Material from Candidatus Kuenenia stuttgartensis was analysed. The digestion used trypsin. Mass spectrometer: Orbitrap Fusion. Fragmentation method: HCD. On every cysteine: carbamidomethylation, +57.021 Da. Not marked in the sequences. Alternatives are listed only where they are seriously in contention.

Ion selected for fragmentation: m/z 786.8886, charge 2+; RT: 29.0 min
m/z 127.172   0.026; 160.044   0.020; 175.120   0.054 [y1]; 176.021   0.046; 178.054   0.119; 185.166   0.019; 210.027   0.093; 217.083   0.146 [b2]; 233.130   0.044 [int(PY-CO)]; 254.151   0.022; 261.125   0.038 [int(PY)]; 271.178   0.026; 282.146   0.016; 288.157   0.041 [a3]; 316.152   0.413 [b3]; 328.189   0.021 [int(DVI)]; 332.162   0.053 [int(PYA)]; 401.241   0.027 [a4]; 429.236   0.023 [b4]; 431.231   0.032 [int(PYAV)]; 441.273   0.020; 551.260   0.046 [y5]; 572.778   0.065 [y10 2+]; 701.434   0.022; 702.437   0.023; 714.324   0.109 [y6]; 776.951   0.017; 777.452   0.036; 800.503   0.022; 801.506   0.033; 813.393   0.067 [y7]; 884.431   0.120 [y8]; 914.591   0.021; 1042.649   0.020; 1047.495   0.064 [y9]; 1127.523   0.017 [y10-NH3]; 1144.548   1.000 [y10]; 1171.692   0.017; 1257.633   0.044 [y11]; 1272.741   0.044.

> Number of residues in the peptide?
Peptide length = 14 residues.

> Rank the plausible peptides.
1) TDVIPYAVYGGFDR [firm, 99%]